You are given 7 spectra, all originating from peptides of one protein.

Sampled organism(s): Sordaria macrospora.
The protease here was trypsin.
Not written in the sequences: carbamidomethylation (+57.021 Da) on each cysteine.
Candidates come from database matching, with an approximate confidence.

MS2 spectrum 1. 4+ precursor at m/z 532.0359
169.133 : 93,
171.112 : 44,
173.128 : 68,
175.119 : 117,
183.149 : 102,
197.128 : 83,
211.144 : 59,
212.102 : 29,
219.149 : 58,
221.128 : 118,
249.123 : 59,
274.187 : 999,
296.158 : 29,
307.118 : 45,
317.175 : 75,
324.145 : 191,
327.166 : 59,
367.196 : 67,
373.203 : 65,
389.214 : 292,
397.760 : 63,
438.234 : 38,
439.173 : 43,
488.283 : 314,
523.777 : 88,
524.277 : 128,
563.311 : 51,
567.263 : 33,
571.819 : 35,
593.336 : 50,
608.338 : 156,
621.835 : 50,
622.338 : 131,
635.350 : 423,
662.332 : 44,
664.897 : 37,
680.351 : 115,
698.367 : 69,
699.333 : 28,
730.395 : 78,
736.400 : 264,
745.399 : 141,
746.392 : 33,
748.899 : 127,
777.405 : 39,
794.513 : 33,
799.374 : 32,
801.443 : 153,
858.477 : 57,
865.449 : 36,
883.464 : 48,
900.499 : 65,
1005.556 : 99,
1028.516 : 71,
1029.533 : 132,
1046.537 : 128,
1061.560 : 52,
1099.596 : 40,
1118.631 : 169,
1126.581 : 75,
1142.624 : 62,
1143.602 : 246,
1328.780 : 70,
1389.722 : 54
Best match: WHDKIPPTAPVFTFVDVR - 99%
Fragment assignments:
- 274.187: y2
- 635.350: y5
- 488.283: y4
- 389.214: y3
- 736.400: y6
- 1143.602: b10
- 324.145: b2
- 1046.537: b9
- 221.128: int. FT-CO
- 175.119: y1
- 680.351: b5
- 183.149: int. IP-CO
- 169.133: int. PV-CO
- 523.777: b9^2
- 197.128: int. PV
- 367.196: int. PPTA
- 211.144: int. IP
- 249.123: int. FT
- 1389.722: b12
- 621.835: b11^2
- 883.464: y7
- 439.173: b3
- 777.405: b6
- 865.449: y7-H2O
- 567.263: b4
- 296.158: int. PPT

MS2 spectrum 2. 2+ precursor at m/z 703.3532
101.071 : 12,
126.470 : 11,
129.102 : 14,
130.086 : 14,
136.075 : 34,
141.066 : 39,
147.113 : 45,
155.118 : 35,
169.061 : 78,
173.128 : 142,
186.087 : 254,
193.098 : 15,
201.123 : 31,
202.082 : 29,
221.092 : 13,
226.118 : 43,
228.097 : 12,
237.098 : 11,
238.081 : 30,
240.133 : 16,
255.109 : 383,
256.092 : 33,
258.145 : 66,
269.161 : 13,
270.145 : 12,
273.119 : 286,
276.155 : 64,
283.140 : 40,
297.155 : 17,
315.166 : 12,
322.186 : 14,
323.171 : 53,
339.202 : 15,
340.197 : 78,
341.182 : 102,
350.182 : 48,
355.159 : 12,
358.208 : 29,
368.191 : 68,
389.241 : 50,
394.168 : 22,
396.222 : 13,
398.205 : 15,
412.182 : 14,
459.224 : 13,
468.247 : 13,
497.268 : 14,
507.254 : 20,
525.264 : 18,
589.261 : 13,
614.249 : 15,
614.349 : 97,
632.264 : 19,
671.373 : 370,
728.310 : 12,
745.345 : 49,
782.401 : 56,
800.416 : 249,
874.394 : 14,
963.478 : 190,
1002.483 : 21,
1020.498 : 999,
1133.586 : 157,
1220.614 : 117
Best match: ANSIGYEGPQIEK - 99%
Fragment assignments:
- 1020.498: y9
- 255.109: b3-H2O
- 671.373: y6
- 273.119: b3
- 186.087: b2
- 800.416: y7
- 963.478: y8
- 1133.586: y10
- 173.128: int. SI-CO
- 1220.614: y11
- 614.349: y5
- 169.061: b2-NH3
- 368.191: b4-H2O
- 258.145: y2-H2O
- 276.155: y2
- 782.401: y7-H2O
- 389.241: y3
- 147.113: y1
- 226.118: int. PQ
- 283.140: int. GPQ
- 136.075: Y immonium
- 256.092: b3-NH3
- 201.123: int. SI
- 202.082: int. NS
- 1002.483: y9-H2O
- 297.155: int. NSI-H2O
- 339.202: int. PQI
- 193.098: int. GY-CO
- 412.182: int. EGPQ
- 129.102: y1-H2O
- 130.086: y1-NH3
- 396.222: int. GPQI
- 589.261: b6-NH3
- 221.092: int. GY
- 468.247: int. PQIE
- 315.166: int. NSI
- 101.071: Q immonium

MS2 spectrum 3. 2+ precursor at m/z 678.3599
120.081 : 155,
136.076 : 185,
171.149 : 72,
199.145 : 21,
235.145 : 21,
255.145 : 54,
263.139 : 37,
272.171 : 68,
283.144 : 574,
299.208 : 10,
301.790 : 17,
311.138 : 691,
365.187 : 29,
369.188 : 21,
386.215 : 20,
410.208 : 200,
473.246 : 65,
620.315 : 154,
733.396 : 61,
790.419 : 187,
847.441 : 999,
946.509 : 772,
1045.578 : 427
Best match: FYVVGGLFSNPR - 99%
Fragment assignments:
- 847.441: y8
- 946.509: y9
- 311.138: b2
- 283.144: a2
- 1045.578: y10
- 410.208: b3
- 790.419: y7
- 136.076: Y immonium
- 120.081: F immonium
- 620.315: y5
- 171.149: int. VV-CO
- 272.171: y2
- 473.246: y4
- 733.396: y6
- 255.145: y2-NH3
- 263.139: int. YV
- 369.188: y3-NH3
- 235.145: int. YV-CO
- 199.145: int. VV
- 386.215: y3

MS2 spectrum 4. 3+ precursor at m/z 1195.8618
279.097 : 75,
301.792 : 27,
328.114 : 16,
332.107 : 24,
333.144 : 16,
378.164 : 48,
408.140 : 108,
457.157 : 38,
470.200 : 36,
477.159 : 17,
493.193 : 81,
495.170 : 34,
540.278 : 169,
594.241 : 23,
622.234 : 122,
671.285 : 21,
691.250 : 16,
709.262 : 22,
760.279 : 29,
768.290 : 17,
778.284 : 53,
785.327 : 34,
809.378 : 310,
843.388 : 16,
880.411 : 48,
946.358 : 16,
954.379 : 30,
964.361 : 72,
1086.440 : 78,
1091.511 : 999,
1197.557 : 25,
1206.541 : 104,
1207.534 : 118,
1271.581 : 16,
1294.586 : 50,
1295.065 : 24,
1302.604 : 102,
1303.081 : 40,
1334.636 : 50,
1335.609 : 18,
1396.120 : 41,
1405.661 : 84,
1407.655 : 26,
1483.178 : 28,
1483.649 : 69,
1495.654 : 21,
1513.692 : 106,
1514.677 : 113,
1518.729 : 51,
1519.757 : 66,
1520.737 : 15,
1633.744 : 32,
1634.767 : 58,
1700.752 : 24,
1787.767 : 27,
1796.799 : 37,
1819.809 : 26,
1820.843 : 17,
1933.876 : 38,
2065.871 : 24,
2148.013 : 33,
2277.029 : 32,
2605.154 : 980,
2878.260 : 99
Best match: DVYDESSWPDDETLNWDIAKDPNAPGDTTYR - 98%
Fragment assignments:
- 1091.511: y10
- 809.378: y7
- 540.278: y4
- 622.234: b5
- 1207.534: y11+i
- 408.140: int. YDE
- 1206.541: y11
- 1302.604: y23^2
- 1405.661: y13
- 493.193: b4
- 279.097: int. YD
- 964.361: b8-H2O
- 778.284: b7-H2O
- 1518.729: y14
- 1334.636: y12
- 378.164: b3
- 880.411: y8
- 1933.876: y17
- 457.157: int. PDDE
- 495.170: int. YDES
- 2148.013: y19
- 332.107: int. DES
- 594.241: a5
- 709.262: b6
- 671.285: int. PDDETL
- 691.250: b6-H2O
- 328.114: int. PDD

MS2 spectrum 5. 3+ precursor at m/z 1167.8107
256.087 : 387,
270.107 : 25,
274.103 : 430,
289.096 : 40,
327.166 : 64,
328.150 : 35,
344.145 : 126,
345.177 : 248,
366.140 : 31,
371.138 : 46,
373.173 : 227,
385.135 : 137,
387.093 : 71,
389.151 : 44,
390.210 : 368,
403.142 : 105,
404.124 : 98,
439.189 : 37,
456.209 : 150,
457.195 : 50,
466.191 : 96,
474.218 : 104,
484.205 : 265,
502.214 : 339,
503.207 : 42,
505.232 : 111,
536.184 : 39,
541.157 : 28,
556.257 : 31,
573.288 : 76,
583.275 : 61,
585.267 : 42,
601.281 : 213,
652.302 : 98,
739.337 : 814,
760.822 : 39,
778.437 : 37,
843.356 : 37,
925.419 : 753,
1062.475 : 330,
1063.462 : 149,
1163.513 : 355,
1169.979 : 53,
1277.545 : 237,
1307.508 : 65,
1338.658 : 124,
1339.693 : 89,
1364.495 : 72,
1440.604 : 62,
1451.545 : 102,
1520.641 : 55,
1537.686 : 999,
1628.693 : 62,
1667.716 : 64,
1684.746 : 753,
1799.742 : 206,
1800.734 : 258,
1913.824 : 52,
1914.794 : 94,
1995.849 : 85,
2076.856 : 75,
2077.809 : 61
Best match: GTDVEVCQDCLM(+15.99)YDDFPYNTHWSFDNTR - 99%
Fragment assignments:
- 1537.686: y12
- 739.337: y6
- 925.419: y7
- 1684.746: y13
- 274.103: b3
- 390.210: y3
- 1163.513: y9
- 502.214: b5
- 1062.475: y8
- 484.205: b5-H2O
- 1800.734: y14+i
- 345.177: a4
- 1277.545: y10
- 373.173: b4
- 601.281: b6
- 1799.742: y14
- 344.145: int. DVE
- 505.232: y4
- 474.218: a5
- 404.124: int. CQD
- 652.302: y5
- 1914.794: y15
- 573.288: a6
- 1667.716: y13-NH3
- 1440.604: y11
- 583.275: b6-H2O
- 1520.641: y12-NH3
- 371.138: int. EVC-H2O
- 389.151: int. EVC
- 289.096: int. CQ
- 536.184: int. DCLM(+15.99)
- 760.822: y12-NH3^2
- 541.157: int. M(+15.99)YDD

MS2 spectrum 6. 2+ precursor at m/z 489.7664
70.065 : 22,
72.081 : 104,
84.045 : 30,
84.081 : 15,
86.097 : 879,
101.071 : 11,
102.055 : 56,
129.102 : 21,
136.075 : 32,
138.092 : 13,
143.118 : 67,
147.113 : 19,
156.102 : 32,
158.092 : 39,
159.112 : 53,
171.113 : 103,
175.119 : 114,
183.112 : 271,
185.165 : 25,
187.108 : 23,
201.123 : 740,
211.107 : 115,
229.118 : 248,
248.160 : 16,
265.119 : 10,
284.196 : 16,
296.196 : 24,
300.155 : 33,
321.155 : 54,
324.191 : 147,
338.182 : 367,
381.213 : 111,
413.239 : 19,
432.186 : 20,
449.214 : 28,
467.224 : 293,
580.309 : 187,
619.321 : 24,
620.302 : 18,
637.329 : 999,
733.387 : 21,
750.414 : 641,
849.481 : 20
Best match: EVLGLEYR - 99%
Fragment assignments:
- 637.329: y5
- 86.097: L/I immonium
- 201.123: a2
- 750.414: y6
- 338.182: y2
- 467.224: y3
- 229.118: b2
- 580.309: y4
- 324.191: b3-H2O
- 211.107: b2-H2O
- 175.119: y1
- 381.213: b4-H2O
- 72.081: V immonium
- 171.113: int. LG
- 143.118: int. LG-CO
- 102.055: a1
- 321.155: y2-NH3
- 158.092: y1-NH3
- 300.155: int. GLE
- 136.075: Y immonium
- 84.045: E-H2O immonium
- 449.214: y3-H2O
- 619.321: y5-H2O
- 733.387: y6-NH3
- 849.481: y7
- 413.239: int. LGLE
- 620.302: y5-NH3
- 284.196: int. LGL

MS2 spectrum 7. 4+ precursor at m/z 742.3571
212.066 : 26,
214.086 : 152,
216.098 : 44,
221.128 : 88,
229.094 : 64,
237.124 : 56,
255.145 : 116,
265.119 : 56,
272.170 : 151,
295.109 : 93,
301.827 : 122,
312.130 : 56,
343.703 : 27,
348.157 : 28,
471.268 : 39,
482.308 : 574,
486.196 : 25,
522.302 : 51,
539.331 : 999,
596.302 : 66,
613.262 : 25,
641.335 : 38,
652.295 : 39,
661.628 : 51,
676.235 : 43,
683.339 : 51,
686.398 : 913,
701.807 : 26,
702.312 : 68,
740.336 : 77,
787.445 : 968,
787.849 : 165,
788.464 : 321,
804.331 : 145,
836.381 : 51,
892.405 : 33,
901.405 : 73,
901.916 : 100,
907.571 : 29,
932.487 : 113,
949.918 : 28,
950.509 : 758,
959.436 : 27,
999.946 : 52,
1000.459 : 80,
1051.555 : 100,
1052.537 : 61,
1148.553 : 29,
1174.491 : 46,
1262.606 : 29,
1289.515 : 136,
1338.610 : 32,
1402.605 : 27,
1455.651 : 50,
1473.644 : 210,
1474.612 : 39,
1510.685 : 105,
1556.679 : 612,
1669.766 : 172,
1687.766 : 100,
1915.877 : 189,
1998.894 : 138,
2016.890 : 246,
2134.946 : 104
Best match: FM(+15.99)DEHKPSWDLATINNTYTFGPLPR - 99%
Fragment assignments:
- 539.331: y5
- 787.445: y7
- 686.398: y6
- 950.509: y8
- 1556.679: b13-H2O
- 482.308: y4
- 2016.890: b17
- 1473.644: b12
- 1915.877: b16
- 1669.766: b14-H2O
- 787.849: b13^2
- 272.170: y2
- 804.331: b6
- 1998.894: b17-H2O
- 1289.515: b10
- 255.145: y2-NH3
- 932.487: y8-H2O
- 1510.685: b13-CH4SO
- 1051.555: y9
- 1687.766: b14
- 295.109: b2
- 1000.459: b17-NH3^2
- 740.336: b6-CH4SO
- 229.094: int. NN
- 237.124: int. TY-CO
- 265.119: int. TY
- 999.946: b17-H2O^2
- 522.302: y5-NH3
- 1455.651: b12-H2O
- 1174.491: b9
- 216.098: int. NT
- 676.235: b5
- 892.405: b15-H2O^2
- 1338.610: b11-CH4SO
- 1262.606: y11-NH3
- 1148.553: y10-NH3
- 949.918: b16-NH3^2
- 1402.605: b11
- 343.703: y6^2
- 701.807: b11^2
- 486.196: b8-NH3^2

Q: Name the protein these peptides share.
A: NAD-dependent epimerase/dehydratase domain-containing protein (SMACR_07303, A0A8S8ZPY3).

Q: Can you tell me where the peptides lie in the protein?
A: DVYDESSWPDDETLNWDIAKDPNAPGDTTYR (151-181), FMDEHKPSWDLATINNTYTFGPLPR (194-218), WHDKIPPTAPVFTFVDVR (245-262), FYVVGGLFSNPR (282-293), ANSIGYEGPQIEK (304-316), GTDVEVCQDCLMYDDFPYNTHWSFDNTR (317-344), EVLGLEYR (347-354).

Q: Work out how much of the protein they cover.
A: Coverage: 135 of 393 residues, 34%.